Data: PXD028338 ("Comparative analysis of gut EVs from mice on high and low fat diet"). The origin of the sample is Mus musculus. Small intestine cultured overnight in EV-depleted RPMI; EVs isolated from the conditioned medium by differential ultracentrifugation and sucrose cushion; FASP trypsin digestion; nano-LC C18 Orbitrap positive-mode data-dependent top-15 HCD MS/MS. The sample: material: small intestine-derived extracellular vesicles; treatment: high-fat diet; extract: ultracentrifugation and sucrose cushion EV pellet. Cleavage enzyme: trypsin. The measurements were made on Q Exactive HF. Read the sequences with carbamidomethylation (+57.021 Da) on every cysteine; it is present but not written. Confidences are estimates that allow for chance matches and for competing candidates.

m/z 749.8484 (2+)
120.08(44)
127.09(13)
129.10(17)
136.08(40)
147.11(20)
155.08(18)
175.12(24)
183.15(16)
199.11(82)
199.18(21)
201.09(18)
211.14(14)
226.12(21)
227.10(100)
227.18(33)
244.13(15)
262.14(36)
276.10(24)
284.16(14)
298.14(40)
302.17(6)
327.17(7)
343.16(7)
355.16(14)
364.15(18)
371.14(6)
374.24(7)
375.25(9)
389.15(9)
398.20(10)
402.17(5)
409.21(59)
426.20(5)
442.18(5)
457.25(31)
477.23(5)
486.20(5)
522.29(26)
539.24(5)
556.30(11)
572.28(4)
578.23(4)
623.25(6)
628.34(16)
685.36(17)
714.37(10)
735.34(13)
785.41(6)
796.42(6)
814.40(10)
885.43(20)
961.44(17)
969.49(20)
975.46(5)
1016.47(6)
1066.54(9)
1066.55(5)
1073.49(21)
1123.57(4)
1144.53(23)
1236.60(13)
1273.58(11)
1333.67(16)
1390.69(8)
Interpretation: GAPEAGMAEYLFDK - 0.99
Formula: C67H99N15O22S
Theoretical neutral mass: 1497.6810 Da
Mass error: +0.8 ppm
Matched intensity: 44%
Protein: Ferritin heavy chain (Fth1, P09528)
Residues: 160-173
Protein's organism: Mus musculus
Observed mass: 1497.682 Da
Peptide ends: one end was not made by the enzyme
Residues whose order the peaks leave open: G1-P3
Matched peaks: immonium F 120.08, y1-18 129.10, immonium Y 136.08, y1 147.11, b3 226.12, y2-18 244.13, y2 262.14, APE internal 298.14, a4 327.17, b4 355.16, AEY internal 364.15, EAGM internal 389.15, a5 398.20, y3 409.21, b5 426.20, AEYL internal 477.23, PEAGM internal 486.20, y4 522.29, y5 685.36, y6 814.40, y7 885.43, y8 1016.47, y9 1073.49, y10 1144.53, y11 1273.58